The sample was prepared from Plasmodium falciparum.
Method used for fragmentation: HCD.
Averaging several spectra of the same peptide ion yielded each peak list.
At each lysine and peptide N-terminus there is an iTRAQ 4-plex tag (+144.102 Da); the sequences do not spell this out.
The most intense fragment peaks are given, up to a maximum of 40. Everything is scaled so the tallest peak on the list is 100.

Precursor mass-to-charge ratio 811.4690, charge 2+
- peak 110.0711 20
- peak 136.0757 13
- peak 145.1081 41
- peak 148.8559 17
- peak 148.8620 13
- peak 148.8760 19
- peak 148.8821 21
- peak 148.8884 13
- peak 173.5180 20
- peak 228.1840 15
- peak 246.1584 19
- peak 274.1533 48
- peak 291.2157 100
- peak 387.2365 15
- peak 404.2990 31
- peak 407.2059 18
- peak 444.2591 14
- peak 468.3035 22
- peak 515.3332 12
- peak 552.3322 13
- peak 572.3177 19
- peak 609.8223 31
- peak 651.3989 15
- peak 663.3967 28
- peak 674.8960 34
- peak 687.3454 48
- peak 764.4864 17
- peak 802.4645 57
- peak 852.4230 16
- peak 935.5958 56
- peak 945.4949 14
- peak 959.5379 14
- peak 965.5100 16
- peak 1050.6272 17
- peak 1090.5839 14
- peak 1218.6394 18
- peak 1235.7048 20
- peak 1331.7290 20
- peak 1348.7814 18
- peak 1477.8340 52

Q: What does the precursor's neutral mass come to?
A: Result 1620.923 Da; calc: (m/z − 1.00728) × 2.

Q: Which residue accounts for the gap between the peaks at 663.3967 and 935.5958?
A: The gap equals 272.1991 and corresponds to lysine (K) with an iTRAQ 4-plex tag, which has a residue mass of 272.1970.

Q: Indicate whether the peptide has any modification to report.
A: Nope.

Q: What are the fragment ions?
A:
ion	m/z
y1	291.2157
y2	404.2990
y4	663.3967
y5	935.5958
y5++	468.3035
y6	1050.6272
y8	1235.7048
y9	1348.7814
y9++	674.8960
b1	274.1533
b2	387.2365
b3	444.2591
b4	572.3177
b5	687.3454
b6	959.5379
b7	1090.5839
b8	1218.6394
b8++	609.8223
b9	1331.7290
y3-NH3	515.3332
a1	246.1584
parent-H2O++	802.4645
tag ion	145.1081

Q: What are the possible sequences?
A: ELGQDKMQIK, probability 0.99

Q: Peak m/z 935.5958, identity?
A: It is y5 at m/z 935.5958: the last 5 residues (KMQIK), charge 1+.

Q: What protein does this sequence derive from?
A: Merozoite surface protein 1 (MSP1, Q8I0U8), residues 1074 to 1083.

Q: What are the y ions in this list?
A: y1, y2, y4, y5, y6, y8 and y9.

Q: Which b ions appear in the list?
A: b1, b2, b3, b4, b5, b6, b7, b8 and b9.